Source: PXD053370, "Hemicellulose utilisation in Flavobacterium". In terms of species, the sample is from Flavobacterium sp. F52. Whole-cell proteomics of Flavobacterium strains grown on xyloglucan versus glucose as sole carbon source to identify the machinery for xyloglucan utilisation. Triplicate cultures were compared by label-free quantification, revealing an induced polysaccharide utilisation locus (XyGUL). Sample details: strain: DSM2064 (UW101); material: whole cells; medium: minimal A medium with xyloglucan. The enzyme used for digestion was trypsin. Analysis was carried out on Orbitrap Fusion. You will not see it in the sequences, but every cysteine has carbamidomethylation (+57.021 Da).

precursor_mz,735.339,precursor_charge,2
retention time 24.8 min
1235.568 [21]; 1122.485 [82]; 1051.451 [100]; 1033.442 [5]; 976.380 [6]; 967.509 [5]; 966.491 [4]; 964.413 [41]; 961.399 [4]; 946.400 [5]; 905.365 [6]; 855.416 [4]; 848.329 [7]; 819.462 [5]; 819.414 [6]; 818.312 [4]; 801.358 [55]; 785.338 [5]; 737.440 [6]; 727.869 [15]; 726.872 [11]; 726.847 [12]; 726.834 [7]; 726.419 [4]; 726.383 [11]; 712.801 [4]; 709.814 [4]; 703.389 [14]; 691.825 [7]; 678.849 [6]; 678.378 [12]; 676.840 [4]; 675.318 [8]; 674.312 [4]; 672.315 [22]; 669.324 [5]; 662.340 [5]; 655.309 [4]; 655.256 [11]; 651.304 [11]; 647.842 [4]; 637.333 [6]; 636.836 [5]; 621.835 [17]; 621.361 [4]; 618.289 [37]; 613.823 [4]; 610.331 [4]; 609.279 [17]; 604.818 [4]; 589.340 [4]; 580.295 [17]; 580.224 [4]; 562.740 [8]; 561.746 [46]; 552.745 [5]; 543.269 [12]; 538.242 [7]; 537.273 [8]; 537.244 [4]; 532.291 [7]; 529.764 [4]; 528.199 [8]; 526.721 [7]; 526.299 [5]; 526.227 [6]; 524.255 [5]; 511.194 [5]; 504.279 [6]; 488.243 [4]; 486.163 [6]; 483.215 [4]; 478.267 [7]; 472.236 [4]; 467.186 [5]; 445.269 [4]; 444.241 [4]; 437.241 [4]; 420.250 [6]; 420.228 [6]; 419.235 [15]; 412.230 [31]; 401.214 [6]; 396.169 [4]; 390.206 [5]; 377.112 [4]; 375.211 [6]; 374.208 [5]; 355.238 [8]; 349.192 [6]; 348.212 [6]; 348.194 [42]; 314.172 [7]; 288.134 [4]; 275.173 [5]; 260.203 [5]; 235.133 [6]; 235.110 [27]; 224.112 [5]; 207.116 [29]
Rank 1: SFIASYEEMHQK
Assignment confidence: near certain
Not ruled out: -
Elemental formula: C65H96N16O21S
Monoisotopic mass: 1468.6657 Da
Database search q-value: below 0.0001
Measured neutral mass: 1468.663 Da
Residues whose order the peaks leave open: Q11-K12
Fragment matches: 1051.451 = y8 | 1122.485 = y9 | 801.358 = y6 | 561.746 = y9++ | 348.194 = b3 | 964.413 = y7 | 618.289 = y10++ | 412.230 = y3 | 207.116 = a2 | 235.110 = b2 | 672.315 = y5 | 1235.568 = y10 | 609.279 = y10-H2O++ | 419.235 = b4 | 543.269 = y4 | 651.304 = b6-H2O | 691.825 = y11++ | 726.834 = parent-NH3++ | 526.227 = y8++ | 401.214 = b4-H2O | 1033.442 = y8-H2O | 275.173 = y2 | 946.400 = y7-H2O | 669.324 = b6 | 552.745 = y9-H2O++ | 488.243 = b5-H2O